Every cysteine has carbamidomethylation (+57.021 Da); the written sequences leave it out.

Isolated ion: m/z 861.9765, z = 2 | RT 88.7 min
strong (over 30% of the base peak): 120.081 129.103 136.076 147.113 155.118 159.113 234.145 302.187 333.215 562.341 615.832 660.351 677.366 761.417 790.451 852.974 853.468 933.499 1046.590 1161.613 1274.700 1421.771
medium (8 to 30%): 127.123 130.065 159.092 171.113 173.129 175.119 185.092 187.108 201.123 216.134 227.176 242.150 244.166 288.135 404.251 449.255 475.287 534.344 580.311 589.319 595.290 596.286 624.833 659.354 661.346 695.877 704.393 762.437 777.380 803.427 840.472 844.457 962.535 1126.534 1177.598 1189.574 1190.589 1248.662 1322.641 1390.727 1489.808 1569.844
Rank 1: (+26.02)-KFFLDLATGGTAAAVSK
Posterior probability: 0.85
Alternative assignments: another sequence or form (confidence 0.15)
Calculated monoisotopic mass: 1721.9352 Da; Error: +1.9 ppm; Explained intensity: 76%; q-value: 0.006; Measured neutral mass: 1721.938 Da; Order not shown by the fragments: A7-T8, G10-T11
Peak labels:
234.145: y2
853.468: precursor-NH3++
120.081: imm. F
155.118: b1
933.499: y11
660.351: b13++
1161.613: y13
677.366: b5
615.832: b12-H2O++
147.113: y1
129.103: y1-H2O
1046.590: y12
761.417: y9
852.974: precursor-H2O++
159.113: int(VS-CO)
1421.771: y15
333.215: y3
562.341: b4
1274.700: y14
790.451: b6
302.187: b2
127.123: a1
404.251: y4
449.255: b3
187.108: int(VS)
1390.727: b14
695.877: b14++
1489.808: b15
844.457: b7-NH3
580.311: b11-H2O++
624.833: b12++
171.113: int(AV)
475.287: y5
589.319: b11++
704.393: y8
962.535: b8
534.344: a4
216.134: y2-H2O
242.150: int(AAV)
1248.662: b12
659.354: b5-H2O

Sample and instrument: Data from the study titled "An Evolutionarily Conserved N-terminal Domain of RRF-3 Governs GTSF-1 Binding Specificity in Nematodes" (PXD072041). The study covers Caenorhabditis briggsae and Pristionchus pacificus. Sample details: material: whole animals (gravid adults); genotype: wild type; treatment: IgG control (rabbit IgG); time: adult; extract: immunoprecipitation. The enzyme used for digestion was trypsin. Measured on Q Exactive Plus (HCD).